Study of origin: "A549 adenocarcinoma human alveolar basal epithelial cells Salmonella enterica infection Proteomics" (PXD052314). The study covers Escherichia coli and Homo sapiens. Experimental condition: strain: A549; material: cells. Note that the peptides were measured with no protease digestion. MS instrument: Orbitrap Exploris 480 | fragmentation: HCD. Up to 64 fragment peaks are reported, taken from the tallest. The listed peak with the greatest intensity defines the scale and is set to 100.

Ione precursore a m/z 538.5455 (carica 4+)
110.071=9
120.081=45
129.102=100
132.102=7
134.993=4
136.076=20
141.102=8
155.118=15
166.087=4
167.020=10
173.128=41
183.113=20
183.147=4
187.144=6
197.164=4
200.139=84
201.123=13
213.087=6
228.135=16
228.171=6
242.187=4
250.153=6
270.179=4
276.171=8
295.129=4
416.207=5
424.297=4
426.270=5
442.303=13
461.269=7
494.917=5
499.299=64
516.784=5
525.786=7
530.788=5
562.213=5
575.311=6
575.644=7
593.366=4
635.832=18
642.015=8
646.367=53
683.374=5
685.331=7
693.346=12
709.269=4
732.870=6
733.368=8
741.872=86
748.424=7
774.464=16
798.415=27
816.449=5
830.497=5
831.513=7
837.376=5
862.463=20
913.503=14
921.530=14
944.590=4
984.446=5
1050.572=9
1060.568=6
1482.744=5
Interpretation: NLTVKLPDGYEFKFPNRL (99%)
Modifications: none
Explained intensity: 71%
Bond coverage: 12 of 17
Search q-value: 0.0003
Protein: Galectin-1 (LGALS1, P09382)
Residues: 96-113
Species: Homo sapiens
Observed mass: 2150.153 Da
What each peak is: 120.081 [imm(F)], 132.102 [y1], 136.076 [imm(Y)], 173.128 [int. TV-CO], 183.113 [int. TV-H2O], 200.139 [a2], 201.123 [int. TV], 213.087 [int. PD], 228.135 [b2], 228.171 [int. VK], 242.187 [int. KL], 250.153 [y4²⁺], 276.171 [int. FK], 442.303 [int. LTVK], 461.269 [y7²⁺], 494.917 [y12³⁺], 499.299 [y4], 516.784 [y8-H2O²⁺], 525.786 [y8²⁺], 562.213 [int. PDGYE], 575.311 [y14³⁺], 575.644 [y14³⁺ M+1], 635.832 [y10²⁺], 642.015 [y16³⁺], 646.367 [y5], 693.346 [y11²⁺], 732.870 [y12-H2O²⁺], 733.368 [y12-H2O²⁺ M+1], 741.872 [y12²⁺], 774.464 [y6], 798.415 [y13²⁺], 862.463 [y14²⁺], 921.530 [y7], 1050.572 [y8], 1482.744 [y12]